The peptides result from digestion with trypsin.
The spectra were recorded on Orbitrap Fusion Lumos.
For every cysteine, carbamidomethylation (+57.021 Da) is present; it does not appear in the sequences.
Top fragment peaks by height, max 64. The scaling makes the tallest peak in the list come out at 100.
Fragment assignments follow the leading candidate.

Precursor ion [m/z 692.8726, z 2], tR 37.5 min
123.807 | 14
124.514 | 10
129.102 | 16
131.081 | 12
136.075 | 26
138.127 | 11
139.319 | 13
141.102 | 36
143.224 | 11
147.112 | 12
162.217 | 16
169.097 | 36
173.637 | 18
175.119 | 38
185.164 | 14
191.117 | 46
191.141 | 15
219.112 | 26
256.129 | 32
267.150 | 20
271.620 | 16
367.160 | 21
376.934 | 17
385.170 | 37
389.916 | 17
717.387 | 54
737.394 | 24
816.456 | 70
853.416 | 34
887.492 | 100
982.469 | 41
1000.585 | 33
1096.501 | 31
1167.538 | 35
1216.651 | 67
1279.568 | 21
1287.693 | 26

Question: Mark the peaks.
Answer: [(175.119, "y1 +R"), (717.387, "y6"), (816.456, "y7 +V"), (887.492, "y8 +A"), (1000.585, "y9 +L"), (1216.651, "y11 +SE"), (1287.693, "y12 +A"), (169.097, "b2 +PA"), (256.129, "b3 +S"), (385.170, "b4 +E"), (367.160, "b4-H2O"), (141.102, "a2")]

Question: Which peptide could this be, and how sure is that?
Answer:
  PASELAVSNDLIR [very strong]

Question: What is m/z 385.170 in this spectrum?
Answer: The ion observed at m/z 385.170 is b4. It represents the first 4 residues (PASE), charge 1+.

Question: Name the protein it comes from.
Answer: histidine kinase (Fjoh_1970, A5FIH1), residues 258 to 270.

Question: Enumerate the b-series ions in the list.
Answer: b2, b3 and b4.